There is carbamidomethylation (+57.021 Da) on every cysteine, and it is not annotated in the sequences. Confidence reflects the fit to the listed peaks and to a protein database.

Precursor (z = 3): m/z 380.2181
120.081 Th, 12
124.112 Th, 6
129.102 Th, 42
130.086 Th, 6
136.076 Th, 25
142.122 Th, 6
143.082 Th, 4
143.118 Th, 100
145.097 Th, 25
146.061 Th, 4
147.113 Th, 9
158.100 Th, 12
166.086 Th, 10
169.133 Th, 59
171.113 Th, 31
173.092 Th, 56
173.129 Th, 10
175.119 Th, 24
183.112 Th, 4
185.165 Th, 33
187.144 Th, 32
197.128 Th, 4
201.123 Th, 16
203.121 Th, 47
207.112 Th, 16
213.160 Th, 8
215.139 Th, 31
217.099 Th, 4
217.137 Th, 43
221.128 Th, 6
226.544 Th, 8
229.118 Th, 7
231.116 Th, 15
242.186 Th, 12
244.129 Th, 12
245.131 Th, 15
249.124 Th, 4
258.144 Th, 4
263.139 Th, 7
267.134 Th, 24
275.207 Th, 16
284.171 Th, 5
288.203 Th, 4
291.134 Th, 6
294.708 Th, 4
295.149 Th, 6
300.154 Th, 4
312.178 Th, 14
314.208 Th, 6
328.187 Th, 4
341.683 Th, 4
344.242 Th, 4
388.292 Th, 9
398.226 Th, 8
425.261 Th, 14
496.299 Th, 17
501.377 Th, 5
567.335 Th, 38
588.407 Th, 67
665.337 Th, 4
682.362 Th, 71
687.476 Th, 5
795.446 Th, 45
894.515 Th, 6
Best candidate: IMVLDAAIHR
Confidence: 99%
Could also be: n/a
Modified residues: none
Molecular formula: C50H87N15O13S
Monoisotopic mass: 1137.6328 Da
Intensity explained: 28%
Bonds covered: 8 of 9
Specificity: one end was not made by the enzyme
Stretches of unproven order: I1-M2
Labelled peaks: 175.119 y1; 312.178 y2; 425.261 y3; 496.299 y4; 567.335 y5; 284.171 y5++; 682.362 y6; 341.683 y6++; 795.446 y7; 398.226 y7++; 894.515 y8; 245.131 b2; 295.149 y2-NH3; 665.337 y6-NH3; 217.137 a2; 300.154 LDA internal; 328.187 VLD internal

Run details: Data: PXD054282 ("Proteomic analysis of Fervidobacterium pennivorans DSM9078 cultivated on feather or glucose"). Origin (species): Fervidobacterium pennivorans DSM 9078. Recorded for this sample: strain: DSM 9078; genome: CP003260. The peptides come from proteins digested with trypsin. Measurements were performed with Orbitrap Exploris 480 as the instrument.